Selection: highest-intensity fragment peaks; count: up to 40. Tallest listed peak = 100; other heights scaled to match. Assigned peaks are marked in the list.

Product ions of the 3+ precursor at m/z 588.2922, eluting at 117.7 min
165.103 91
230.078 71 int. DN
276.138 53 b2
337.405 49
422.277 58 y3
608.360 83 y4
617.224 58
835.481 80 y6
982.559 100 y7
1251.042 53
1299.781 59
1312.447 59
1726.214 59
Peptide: FQDNFEFVQWFKK [fairly high, 90%]
Molecular formula: C87H115N19O21; Precursor mass error: +1.9 ppm; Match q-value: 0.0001; Protein: Microtubule-associated protein RP/EB family member 1 (Mapre1, Q61166); Protein positions: 101-113; Observed mass: 1761.855 Da; Order taken from the database: F1-Q2, D3-E6, V8-Q9, F11-K13

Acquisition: Sample from Mus musculus. Proteolysis was carried out with trypsin. Fragment spectra were generated by HCD and measured on Orbitrap Exploris 480.